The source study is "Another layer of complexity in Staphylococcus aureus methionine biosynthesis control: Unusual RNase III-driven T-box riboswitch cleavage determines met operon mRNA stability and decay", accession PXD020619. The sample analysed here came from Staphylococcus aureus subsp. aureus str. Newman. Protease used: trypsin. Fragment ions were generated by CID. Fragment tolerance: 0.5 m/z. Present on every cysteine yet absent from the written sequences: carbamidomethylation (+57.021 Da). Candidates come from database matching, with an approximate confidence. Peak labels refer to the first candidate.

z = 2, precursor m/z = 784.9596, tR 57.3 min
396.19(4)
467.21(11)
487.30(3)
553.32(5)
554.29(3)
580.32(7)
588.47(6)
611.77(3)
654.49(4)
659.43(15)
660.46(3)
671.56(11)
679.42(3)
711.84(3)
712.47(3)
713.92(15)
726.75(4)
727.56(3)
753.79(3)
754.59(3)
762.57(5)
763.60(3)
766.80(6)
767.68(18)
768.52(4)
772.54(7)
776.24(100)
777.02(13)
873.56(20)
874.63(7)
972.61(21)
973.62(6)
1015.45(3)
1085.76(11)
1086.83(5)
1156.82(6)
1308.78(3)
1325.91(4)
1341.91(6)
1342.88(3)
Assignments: 487.30 (y4); 588.47 (y5 +T); 659.43 (y6 +A); 772.54 (y7 +I); 873.56 (y8 +T); 972.61 (y9 +V); 1085.76 (y10 +I); 1156.82 (y11 +A); 1341.91 (y13 +GQ); 671.56 (y13(2+)); 1325.91 (b13); 396.19 (b4-NH3); 467.21 (b5-NH3); 580.32 (b6-NH3); 679.42 (b7-NH3); 1308.78 (b13-NH3); 776.24 (precursor-H2O(2+)); 660.46 (y6 isotope); 874.63 (y8 isotope); 973.62 (y9 isotope); 1086.83 (y10 isotope); 1342.88 (y13 isotope)
Leading candidate: QVGQAIVTIATSRPK
Posterior probability: 0.99
Competing matches: none close
Molecular formula: C68H121N21O21; Calculated mass: 1567.9046 Da; Precursor mass error: +0.0 ppm; Explained intensity: 72%; Bonds covered: 10 of 14; Order not shown by the fragments: Q1-V2, G3-Q4, S12-R13, P14-K15